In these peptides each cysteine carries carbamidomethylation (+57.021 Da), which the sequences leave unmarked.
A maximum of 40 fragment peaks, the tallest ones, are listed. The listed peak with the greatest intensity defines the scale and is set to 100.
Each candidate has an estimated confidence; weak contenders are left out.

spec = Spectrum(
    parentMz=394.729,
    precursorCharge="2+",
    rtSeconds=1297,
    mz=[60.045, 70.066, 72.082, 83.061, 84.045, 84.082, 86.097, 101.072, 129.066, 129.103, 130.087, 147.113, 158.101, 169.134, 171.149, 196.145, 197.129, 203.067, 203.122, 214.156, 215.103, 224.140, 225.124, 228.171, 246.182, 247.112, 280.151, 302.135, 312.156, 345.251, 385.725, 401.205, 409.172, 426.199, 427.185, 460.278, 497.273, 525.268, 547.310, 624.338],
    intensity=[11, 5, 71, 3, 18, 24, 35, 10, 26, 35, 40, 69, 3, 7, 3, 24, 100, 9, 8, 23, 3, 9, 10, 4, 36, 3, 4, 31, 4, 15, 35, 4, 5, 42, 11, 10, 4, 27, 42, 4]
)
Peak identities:
147.113: y1 +K
246.182: y2 +V
345.251: y3 +V
460.278: y4 +D
547.310: y5 +S
129.103: y1-H2O
130.087: y1-NH3
228.171: y2-H2O
224.140: b2-H2O
225.124: b2-NH3
312.156: b3-NH3
426.199: b4-H2O
427.185: b4-NH3
525.268: b5-H2O
624.338: b6-H2O
101.072: a1
214.156: a2
385.725: parent-H2O^2
203.067: int(SD)
215.103: int(DV)
302.135: int(SDV)
401.205: int(SDVV)
60.045: S immonium
72.082: V immonium
84.045: Q-NH3 immonium
84.082: K-NH3 immonium
86.097: L/I immonium
Possible sequences:
1. QISDVVK | 99%
Intensity explained: 76%; Bonds covered: 5 of 6; Organism: Gibberella zeae; Measured neutral mass: 787.443 Da; Residues the ladder does not order: Q1-I2

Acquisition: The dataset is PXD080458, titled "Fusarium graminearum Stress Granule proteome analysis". Species of origin: Fusarium graminearum. The study characterises heat shock-induced stress granule-like structures in the wheat pathogen Fusarium graminearum, using purification followed by RNA-seq and proteomics. Proteins in the stress granule-enriched fraction were compared with whole-cell lysate under heat shock to find putative stress granule components, such as the mRNA export factor FgYra1. Stress granule-enriched fraction separated by SDS-PAGE; bands excised and trypsin digested; EASY-nLC-1000 with PepMap C18, 90 min gradient; Q Exactive, positive mode, data-dependent top-10 HCD. Sample conditions: extract: stress granule-enriched fraction. Protease for the digest: trypsin. Instrument of acquisition: Q Exactive.